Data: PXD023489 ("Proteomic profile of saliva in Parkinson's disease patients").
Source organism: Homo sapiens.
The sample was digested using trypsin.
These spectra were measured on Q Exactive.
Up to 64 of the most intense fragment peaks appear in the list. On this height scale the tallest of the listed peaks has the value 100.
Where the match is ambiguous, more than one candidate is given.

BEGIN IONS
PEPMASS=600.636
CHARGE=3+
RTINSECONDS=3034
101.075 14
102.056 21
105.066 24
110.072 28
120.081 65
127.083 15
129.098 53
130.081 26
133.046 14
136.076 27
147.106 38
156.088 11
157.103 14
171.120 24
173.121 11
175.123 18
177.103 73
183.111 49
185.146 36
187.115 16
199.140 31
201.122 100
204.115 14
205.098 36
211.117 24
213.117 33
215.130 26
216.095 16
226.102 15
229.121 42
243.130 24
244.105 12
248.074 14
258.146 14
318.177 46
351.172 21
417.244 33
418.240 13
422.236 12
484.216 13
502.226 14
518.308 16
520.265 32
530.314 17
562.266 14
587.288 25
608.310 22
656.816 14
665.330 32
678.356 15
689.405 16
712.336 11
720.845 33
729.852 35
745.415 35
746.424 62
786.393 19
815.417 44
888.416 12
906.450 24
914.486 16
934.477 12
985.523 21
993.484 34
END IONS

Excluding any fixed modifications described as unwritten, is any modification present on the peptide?
The answer is no.

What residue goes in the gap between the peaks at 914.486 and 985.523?
The interval measures 71.037 and matches alanine (A), residue mass 71.037.

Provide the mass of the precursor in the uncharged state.
Applying (m/z − 1.00728) × 3 yields 1798.886 Da.

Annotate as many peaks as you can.
- 422.236: y3
- 678.356: y5
- 815.417: y6
- 914.486: y7
- 985.523: y8
- 608.310: y10^2
- 665.330: y11^2
- 729.852: y12^2
- 786.393: y13^2
- 229.121: b2
- 258.146: y2-NH3
- 656.816: y11-NH3^2
- 720.845: y12-H2O^2
- 102.056: a1
- 201.122: a2
- 110.072: imm H
- 120.081: imm F

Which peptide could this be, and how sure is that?
EVIENTEAVHQQFQK (99%)

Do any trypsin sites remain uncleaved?
None.

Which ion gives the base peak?
What appears at m/z 201.122 is a2, namely the first 2 residues (EV), charge 1+, minus CO.